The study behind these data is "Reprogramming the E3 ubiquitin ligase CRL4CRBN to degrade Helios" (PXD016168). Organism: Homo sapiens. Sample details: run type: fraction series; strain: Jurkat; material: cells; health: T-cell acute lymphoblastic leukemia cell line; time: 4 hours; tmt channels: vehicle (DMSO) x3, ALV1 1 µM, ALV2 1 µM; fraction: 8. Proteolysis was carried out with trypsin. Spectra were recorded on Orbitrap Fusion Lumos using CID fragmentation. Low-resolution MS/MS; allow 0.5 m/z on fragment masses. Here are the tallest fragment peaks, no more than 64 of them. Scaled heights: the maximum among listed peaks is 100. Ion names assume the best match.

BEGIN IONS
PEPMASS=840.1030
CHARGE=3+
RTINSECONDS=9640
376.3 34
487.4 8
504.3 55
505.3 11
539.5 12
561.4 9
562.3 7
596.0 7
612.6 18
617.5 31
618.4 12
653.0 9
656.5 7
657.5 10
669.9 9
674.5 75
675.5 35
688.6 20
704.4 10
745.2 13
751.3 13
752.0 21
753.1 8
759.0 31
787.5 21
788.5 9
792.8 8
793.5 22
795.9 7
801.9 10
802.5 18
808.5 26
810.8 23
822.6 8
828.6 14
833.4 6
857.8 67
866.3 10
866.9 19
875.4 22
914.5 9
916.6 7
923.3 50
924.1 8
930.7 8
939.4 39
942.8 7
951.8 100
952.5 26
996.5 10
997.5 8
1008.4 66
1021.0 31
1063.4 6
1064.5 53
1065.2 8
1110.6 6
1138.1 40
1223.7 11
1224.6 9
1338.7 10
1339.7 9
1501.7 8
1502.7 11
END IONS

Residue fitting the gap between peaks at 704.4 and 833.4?
The residue matching the gap of 129.0 is glutamate (E), residue mass 129.0.

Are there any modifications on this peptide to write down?
Yes. Reportable: a TMT 6/10/11-plex tag on the N-terminus, carbamidomethylation on C3 and a TMT 6/10/11-plex tag on K18.

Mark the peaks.
y1 +K[+229.1629]: 376.3
y2 +Q: 504.3
y3 +L: 617.5
y4 +G: 674.5
y5 +L: 787.5
y6 +E: 916.6
b5: 704.4
b6 +E: 833.4
b7 +Y: 996.5
b8 +N: 1110.6
b9 +L: 1223.7
b9++: 612.6
b10 +D: 1338.7
b10++: 669.9
b11 +Y: 1501.7
b11++: 751.3
b12++ +T: 801.9
b13++ +E: 866.3
b14++ +L: 923.3
b15++ +G: 951.8
b16++ +L: 1008.4
y2-NH3: 487.4
y4-H2O: 656.5
y4-NH3: 657.5
b12-H2O++: 792.8
y2 13C: 505.3
y3 13C: 618.4
y4 13C: 675.5
y5 13C: 788.5
b9 13C: 1224.6
b10 13C: 1339.7

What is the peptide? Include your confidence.
[+229.1629]-GSC[+57.0215]GLEYNLDYTELGLQK[+229.1629] 99%